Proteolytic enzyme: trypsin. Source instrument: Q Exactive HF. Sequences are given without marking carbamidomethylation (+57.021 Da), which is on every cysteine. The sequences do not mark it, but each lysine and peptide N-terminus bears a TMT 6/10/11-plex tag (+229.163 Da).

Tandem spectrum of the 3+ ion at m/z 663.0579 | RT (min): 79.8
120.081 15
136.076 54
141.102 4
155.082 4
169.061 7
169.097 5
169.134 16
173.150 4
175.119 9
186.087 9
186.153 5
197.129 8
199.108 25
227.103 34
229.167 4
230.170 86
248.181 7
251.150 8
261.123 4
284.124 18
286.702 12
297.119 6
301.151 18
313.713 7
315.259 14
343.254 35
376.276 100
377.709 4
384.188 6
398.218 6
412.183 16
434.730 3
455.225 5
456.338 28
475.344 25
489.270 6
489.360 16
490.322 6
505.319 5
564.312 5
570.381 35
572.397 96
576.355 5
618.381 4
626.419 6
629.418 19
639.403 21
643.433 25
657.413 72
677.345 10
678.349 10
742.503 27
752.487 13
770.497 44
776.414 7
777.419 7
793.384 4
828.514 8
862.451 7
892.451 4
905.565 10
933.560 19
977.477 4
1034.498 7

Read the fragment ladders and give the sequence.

At charge 3+, a precursor m/z of 663.0579 gives a neutral mass of 1986.152 Da.

Reading from the C-terminal end, the y series starts at water plus a proton (19.018):
y1 376.276: +357.258 = K(+229.16)
y2 475.344: +99.068 = V
y3 572.397: +97.053 = P
y4 643.433: +71.036 = A
y6 828.514: +185.081 = tentatively A + N, or G + Q, order unknown
Remainder from the last y ion to MH+: 1158.65 = an unresolved gap

Beginning at a proton (1.007), read the b ions from the N-terminus:
b1 343.254: +342.247 = L/I with the terminal +229.16
b2 456.338: +113.084 = L/I
b3 570.381: +114.043 = N
b4 657.413: +87.032 = S
b5 770.497: +113.084 = L/I
b6 933.560: +163.063 = Y

Given the precursor mass, the b ion at 933.560 and the y ion at 828.514 break bonds that are 226.09 apart: tentatively E + P, order unknown

Together the steps give LLNSLY[226.09][185.081]APVK, with each open stretch written as its mass. Mass does not tell L from I, so L stands for either.

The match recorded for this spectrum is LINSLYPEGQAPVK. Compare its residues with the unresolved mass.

Gap 226.09 -> PE (226.095)
Gap 185.081 -> GQ (185.080)
Its calculated mass is 1986.156 Da, and the precursor gives 1986.152.

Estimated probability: 99%
Ion assignments:
- 136.076: imm(Y)
- 141.102: int. AP-CO
- 169.097: int. AP
- 169.134: int. PV-CO
- 186.087: int. GQ
- 197.129: int. PV
- 199.108: int. PE-CO
- 227.103: int. PE
- 230.170: tag ion
- 261.123: int. YP
- 284.124: int. PEG
- 286.702: y_3^2+
- 315.259: a_1
- 343.254: b_1
- 376.276: y_1
- 412.183: int. PEGQ
- 456.338: b_2
- 475.344: y_2
- 570.381: b_3
- 572.397: y_3
- 629.418: a_4
- 639.403: b_4-H2O
- 643.433: y_4
- 657.413: b_4
- 742.503: a_5
- 752.487: b_5-H2O
- 770.497: b_5
- 828.514: y_6
- 905.565: a_6
- 933.560: b_6